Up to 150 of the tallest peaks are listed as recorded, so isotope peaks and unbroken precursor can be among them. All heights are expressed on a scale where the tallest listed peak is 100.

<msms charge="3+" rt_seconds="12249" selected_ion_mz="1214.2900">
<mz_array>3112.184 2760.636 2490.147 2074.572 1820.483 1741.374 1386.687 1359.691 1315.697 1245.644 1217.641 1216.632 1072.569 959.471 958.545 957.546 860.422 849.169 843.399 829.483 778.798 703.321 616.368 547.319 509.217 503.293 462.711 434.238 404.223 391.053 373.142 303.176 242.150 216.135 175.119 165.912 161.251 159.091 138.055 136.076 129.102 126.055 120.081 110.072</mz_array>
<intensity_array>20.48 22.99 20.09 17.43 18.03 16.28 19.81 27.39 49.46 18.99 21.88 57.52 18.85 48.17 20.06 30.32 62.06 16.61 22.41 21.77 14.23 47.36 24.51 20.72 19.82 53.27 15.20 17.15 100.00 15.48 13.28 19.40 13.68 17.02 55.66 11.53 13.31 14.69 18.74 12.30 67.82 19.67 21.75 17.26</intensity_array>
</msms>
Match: FGAGATAGNIPPPPPGC(cam)PPNAAQLAVMQGANVLVTQR selected as M+1
Conf.: very likely
Other possibilities: none found
Modifications: carbamidomethylation on C17; Elemental formula: C159H255N47O47S2; Calculated mass: 3638.8450 Da; Backbone bonds with an ion: 10 of 36; Protein match: DAZ-associated protein 2 (DAZAP2, Q15038); Location: 116-152; Observed mass: 3639.848 Da (M+1 peak)
What each peak is: 175.119 [y(1)], 303.176 [y(2)], 404.223 [y(3)], 503.293 [y(4)], 616.368 [y(5)], 829.483 [y(7)], 957.546 [y(9)], 1216.632 [y(11)], 1315.697 [y(12)], 860.422 [b(10)], 843.399 [b(10)-NH3], 242.150 [internal QL], 509.217 [internal PPPGC(cam)], 120.081 [imm F], 958.545 [y(9) isotope], 1217.641 [y(11) isotope]

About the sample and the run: The origin of the sample is Homo sapiens. Experimental condition: material: peripheral blood mononuclear cells; treatment: untreated control; extract: cytoplasmic proteins; method: LC-MS/MS, Q Exactive. Enzyme used for proteolysis: trypsin. Which fragmentation method? HCD.